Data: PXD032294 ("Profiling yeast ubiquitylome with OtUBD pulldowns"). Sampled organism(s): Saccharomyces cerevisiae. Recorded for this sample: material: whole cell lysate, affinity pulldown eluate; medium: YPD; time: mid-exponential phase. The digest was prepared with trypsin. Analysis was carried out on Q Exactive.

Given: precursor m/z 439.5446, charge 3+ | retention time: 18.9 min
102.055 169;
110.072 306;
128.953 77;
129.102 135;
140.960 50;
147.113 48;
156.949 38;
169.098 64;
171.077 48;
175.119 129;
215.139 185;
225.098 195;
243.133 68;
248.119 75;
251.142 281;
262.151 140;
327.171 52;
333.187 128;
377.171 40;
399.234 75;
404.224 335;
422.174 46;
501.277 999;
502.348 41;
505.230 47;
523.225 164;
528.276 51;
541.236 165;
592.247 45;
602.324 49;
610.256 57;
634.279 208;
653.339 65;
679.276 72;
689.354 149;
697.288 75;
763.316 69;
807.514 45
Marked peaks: 175.119 -> y1; 333.187 -> y3; 404.224 -> y4; 501.277 -> y5; 251.142 -> y5++; 602.324 -> y6; 689.354 -> y7; 225.098 -> b2; 541.236 -> b5; 422.174 -> b4-H2O; 523.225 -> b5-H2O; 610.256 -> b6-H2O; 697.288 -> b7-H2O; 169.098 -> internal-PA; 110.072 -> immonium H
Putative peptide: HSTNTSSTPASAR
How sure: 99%
Mods: none | Formula: C51H85N19O22 | Monoisotopic mass: 1315.6117 Da | Precursor error: +0.2 ppm | Matched intensity: 63% | Bonds covered: 8 of 12 | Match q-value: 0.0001 | Source protein: Arrestin-related trafficking adapter 3 (ALY2, P47029) | Location: 877-889 | Species: Saccharomyces cerevisiae | Residues whose order the peaks leave open: H1-S2, T3-T5, S11-A12